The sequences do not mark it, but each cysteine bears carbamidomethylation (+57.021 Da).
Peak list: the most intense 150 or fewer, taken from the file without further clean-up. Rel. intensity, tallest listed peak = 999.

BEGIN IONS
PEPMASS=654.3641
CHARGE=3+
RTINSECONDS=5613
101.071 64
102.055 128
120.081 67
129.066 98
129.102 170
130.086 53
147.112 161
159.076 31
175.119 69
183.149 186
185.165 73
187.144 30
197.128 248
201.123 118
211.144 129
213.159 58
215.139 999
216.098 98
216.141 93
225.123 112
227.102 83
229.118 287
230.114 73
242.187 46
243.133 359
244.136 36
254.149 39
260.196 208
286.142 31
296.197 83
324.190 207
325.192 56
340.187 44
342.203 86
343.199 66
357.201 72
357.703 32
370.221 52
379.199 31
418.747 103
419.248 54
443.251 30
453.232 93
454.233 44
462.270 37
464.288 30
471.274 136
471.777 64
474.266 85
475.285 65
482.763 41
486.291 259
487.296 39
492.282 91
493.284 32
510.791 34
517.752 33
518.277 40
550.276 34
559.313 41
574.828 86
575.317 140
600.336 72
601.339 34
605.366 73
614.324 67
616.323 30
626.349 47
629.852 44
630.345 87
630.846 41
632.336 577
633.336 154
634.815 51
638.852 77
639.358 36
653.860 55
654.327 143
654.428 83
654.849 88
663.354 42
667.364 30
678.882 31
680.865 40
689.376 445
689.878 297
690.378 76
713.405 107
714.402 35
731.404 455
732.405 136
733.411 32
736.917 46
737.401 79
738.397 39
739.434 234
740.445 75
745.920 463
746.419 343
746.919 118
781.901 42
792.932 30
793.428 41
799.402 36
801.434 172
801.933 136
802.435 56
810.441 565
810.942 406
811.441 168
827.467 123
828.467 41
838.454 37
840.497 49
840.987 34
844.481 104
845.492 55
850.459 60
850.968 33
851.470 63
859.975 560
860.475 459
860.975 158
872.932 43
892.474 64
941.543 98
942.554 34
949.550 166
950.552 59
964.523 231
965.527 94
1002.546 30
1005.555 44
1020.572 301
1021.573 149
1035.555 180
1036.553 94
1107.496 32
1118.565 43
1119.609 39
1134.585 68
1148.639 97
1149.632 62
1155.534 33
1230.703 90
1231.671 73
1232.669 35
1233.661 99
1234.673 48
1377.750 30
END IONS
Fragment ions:
ion	m/z
y(1)	147.112
y(2)	260.196
y(4)	486.291
y(5)	600.336
y(7)	827.467
y(8)	964.523
y(8)²⁺	482.763
y(9)	1035.555
y(9)²⁺	518.277
y(10)	1148.639
y(10)²⁺	574.828
y(11)²⁺	638.852
y(12)	1377.750
y(12)²⁺	689.376
y(13)²⁺	745.920
y(14)²⁺	810.441
y(15)²⁺	859.975
b(2)	243.133
b(3)	342.203
y(1)-H2O	129.102
y(1)-NH3	130.086
y(2)-H2O	242.187
y(11)-H2O²⁺	629.852
y(11)-NH3²⁺	630.345
y(12)-NH3²⁺	680.865
y(13)-H2O²⁺	736.917
y(13)-NH3²⁺	737.401
y(14)-H2O²⁺	801.434
b(2)-H2O	225.123
b(3)-H2O	324.190
b(4)-H2O	453.232
b(6)-H2O	667.364
b(11)-NH3²⁺	616.323
a(1)	102.055
a(2)	215.139
int. IV-CO	185.165
int. VE-CO	201.123
int. IV	213.159
int. PE	227.102
int. VE	229.118
int. TQ	230.114
int. PEL	340.187
int. LTQ	343.199
int. VELT	443.251
imm. Q	101.071
a(2)+i	216.141
b(2)+i	244.136
b(3)-H2O+i	325.192
b(4)-H2O+i	454.233
y(4)+i	487.296
y(5)+i	601.339
y(11)-NH3²⁺+i	630.846
y(11)²⁺+i	639.358
y(12)²⁺+i	689.878
y(12)²⁺+2i	690.378
y(13)²⁺+i	746.419
y(13)²⁺+2i	746.919
y(14)-H2O²⁺+i	801.933
y(14)-H2O²⁺+2i	802.435
y(14)²⁺+i	810.942
y(14)²⁺+2i	811.441
y(7)+i	828.467
y(15)²⁺+i	860.475
y(15)²⁺+2i	860.975
y(8)+i	965.527
y(9)+i	1036.553
Match: EIVELTQLAHNLNPELK 99%
Formula: C87H145N23O28
Calculated monoisotopic mass: 1960.0629 Da
Precursor mass error: +3.8 ppm
Share of listed intensity explained: 59%
Backbone bonds with an ion: 13 of 16
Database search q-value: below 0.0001
Precursor neutral mass: 1960.070 Da
Order taken from the database: E1-I2, N11-L12, P14-E15

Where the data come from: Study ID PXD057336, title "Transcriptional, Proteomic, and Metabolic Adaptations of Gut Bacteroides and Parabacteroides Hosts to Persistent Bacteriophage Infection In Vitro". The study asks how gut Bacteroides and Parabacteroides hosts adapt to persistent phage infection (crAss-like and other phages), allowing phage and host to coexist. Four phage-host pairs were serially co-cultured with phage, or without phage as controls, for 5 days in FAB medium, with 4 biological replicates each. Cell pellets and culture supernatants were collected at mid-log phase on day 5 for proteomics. The peptides come from proteins digested with trypsin. Instrument: Orbitrap Exploris 480, HCD.